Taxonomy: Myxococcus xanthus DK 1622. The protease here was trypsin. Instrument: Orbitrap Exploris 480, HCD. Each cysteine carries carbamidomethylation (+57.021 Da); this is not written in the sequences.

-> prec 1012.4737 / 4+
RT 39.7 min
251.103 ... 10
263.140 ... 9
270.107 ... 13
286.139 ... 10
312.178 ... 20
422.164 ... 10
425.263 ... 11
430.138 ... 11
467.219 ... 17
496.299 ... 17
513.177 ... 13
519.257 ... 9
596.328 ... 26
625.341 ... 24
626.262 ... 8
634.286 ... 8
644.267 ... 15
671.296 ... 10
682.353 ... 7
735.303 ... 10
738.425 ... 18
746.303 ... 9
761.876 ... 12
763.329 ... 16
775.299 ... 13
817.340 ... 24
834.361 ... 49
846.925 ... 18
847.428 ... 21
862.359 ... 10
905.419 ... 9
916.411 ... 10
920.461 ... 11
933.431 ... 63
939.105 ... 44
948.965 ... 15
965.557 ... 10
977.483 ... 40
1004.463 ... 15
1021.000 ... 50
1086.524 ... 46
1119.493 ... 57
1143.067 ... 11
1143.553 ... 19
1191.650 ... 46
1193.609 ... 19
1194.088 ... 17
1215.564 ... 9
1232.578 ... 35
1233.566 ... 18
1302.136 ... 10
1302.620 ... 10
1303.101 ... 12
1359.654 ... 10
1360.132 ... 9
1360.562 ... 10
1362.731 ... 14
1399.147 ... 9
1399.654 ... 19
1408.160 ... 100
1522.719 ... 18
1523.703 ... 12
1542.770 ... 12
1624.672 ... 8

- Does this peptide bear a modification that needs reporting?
  No reportable modification.

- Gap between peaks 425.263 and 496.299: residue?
  The two peaks differ by 71.036; this matches alanine (A), residue mass 71.037.

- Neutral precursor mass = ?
  With 1.00728 as the proton mass, (m/z − 1.00728) × 4 = 4045.866 Da.

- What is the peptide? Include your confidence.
  VYANADEAVADIPDGCTLMSGGFGLCGNPENLIEALHR
Conf.: secure
Alternatives: none found

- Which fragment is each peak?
  - b2, 263.140
- PDG internal, 270.107
- VAD internal, 286.139
- y2, 312.178
- y3, 425.263
- PDGC internal, 430.138
- y4, 496.299
- b5, 519.257
- y10 2+, 596.328
- y5, 625.341
- b6, 634.286
- y6, 738.425
- b7-NH3, 746.303
- y13 2+, 761.876
- b7, 763.329
- b8-NH3, 817.340
- b8, 834.361
- y15 2+, 846.925
- y15 2+ isotope, 847.428
- b9-NH3, 916.411
- y16 2+, 920.461
- b9, 933.431
- y26 3+, 939.105
- y17 2+, 948.965
- y8, 965.557
- y18 2+, 977.483
- b10, 1004.463
- y19 2+, 1021.000
- y20 2+, 1086.524
- b11, 1119.493
- y21 2+, 1143.067
- y10, 1191.650
- b12-NH3, 1215.564
- b12, 1232.578
- y12, 1362.731
- y26-H2O 2+, 1399.147
- y26-NH3 2+, 1399.654
- y26 2+, 1408.160

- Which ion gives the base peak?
  m/z 1408.160 is identified as y26 2+, representing the last 26 residues (PDGCTLMSGGFGLCGNPENLIEALHR), charge 2+.

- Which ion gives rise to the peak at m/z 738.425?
  The peak at m/z 738.425 is assigned to y6, which represents the last 6 residues (IEALHR), charge 1+.

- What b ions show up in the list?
  b2, b5, b6, b7, b8, b9, b10, b11 and b12.